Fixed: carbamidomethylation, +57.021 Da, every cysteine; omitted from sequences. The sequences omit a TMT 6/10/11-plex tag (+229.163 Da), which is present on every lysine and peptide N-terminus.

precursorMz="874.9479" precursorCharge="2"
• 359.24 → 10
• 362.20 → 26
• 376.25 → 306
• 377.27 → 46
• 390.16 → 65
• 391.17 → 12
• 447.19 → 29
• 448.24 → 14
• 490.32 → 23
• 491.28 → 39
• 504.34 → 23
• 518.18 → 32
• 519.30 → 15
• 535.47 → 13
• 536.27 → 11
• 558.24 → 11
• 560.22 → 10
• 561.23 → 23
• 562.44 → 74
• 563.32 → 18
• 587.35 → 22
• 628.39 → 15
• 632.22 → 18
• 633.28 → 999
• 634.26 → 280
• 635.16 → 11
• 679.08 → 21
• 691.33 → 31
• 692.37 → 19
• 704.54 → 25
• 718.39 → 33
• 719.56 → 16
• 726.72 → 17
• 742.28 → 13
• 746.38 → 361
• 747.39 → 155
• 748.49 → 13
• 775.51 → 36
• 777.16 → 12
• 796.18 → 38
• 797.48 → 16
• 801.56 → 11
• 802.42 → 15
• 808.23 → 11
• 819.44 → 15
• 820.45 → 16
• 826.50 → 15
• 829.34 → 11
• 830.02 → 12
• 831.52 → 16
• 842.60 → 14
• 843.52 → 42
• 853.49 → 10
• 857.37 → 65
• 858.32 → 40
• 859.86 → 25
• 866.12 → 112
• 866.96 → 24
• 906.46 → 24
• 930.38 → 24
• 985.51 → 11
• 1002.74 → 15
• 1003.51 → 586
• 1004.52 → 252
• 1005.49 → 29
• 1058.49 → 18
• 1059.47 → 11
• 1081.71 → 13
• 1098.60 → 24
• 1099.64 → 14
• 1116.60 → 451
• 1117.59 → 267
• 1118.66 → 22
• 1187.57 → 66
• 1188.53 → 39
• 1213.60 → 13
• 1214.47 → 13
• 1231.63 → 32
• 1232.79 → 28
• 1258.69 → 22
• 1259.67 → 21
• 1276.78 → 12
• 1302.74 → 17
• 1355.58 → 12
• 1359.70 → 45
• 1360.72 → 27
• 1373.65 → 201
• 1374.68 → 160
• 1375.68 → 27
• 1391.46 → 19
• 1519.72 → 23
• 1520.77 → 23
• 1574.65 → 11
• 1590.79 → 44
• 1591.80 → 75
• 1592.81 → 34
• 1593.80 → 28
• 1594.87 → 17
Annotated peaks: 633.28: b4 | 1003.51: y7 | 1116.60: y8 | 746.38: b5 | 376.25: y1 | 634.26: b4 isotope | 1117.59: y8 isotope | 1004.52: y7 isotope | 1373.65: b11 | 1374.68: b11 isotope | 747.39: b5 isotope | 866.12: precursor-H2O++ | 562.44: y3 | 1187.57: b9 | 390.16: b1 | 377.27: y1 isotope | 1359.70: y11 | 843.52: b6 | 1188.53: b9 isotope | 491.28: y2 | 718.39: a5 | 1231.63: y9 | 518.18: b3 | 691.33: y4 | 447.19: b2 | 1232.79: y9 isotope | 1360.72: y11 isotope | 362.20: a1 | 930.38: b7 | 906.46: y6 | 1098.60: y8-H2O | 490.32: a3 | 1258.69: b10 | 1259.67: b10 isotope | 563.32: y3 isotope | 519.30: b3 isotope | 391.17: b1 isotope
What it could be: {"CGADIPSQEADK": "99%"}
Modifications: only the fixed ones
Calculated mass: 1747.8816 Da
Cleavages seen: 11 of 11
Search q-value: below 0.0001
Source protein: Interferon-induced GTP-binding protein Mx2 (MX2, P20592)
Taxon: Homo sapiens
Measured neutral mass: 1747.881 Da

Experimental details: The sample material stems from Homo sapiens. The peptides come from proteins digested with trypsin. Instrument: Orbitrap Fusion, CID. Expect fragment mass errors of up to 0.5 m/z.